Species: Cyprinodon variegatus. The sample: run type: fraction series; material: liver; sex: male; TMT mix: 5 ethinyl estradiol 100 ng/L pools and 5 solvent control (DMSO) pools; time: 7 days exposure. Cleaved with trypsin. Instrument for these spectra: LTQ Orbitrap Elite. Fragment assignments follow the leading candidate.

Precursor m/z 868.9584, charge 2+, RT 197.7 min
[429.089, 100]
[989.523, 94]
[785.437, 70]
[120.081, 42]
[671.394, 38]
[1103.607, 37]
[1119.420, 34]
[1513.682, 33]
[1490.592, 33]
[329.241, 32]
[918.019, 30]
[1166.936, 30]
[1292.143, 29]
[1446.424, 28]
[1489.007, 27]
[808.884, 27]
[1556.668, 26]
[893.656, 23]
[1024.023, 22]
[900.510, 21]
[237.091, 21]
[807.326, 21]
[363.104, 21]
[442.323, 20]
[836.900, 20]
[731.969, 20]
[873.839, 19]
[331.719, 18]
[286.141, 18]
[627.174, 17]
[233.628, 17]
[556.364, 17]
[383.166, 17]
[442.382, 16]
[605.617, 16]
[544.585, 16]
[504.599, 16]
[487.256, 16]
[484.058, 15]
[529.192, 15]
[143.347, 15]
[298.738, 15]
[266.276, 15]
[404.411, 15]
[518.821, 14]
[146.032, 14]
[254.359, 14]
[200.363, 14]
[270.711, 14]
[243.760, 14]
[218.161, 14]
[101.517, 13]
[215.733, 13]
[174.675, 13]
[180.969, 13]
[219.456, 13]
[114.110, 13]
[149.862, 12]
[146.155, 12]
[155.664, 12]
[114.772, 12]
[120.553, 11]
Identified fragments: 120.081 = Imm-F, 237.091 = y2, 286.141 = int(VEG), 329.241 = b1, 442.323 = b2, 556.364 = b3, 671.394 = b4, 785.437 = b5, 989.523 = b7
Proposed sequence: [TMT6plex]-VINDNFGIVEGLMS
Confidence: 0.99
Other candidates: none close
Modifications: a TMT 6/10/11-plex tag on the N-terminus | Formula: C74[13C]4H126N17[15N]O24S | Precursor mass error: +0.3 ppm | Backbone bonds with an ion: 7 of 13 | Protein: Glyceraldehyde-3-phosphate dehydrogenase (A0A3Q2G876) | Location: 161-174 | Species: Cyprinodon variegatus | Measured neutral mass: 1735.902 Da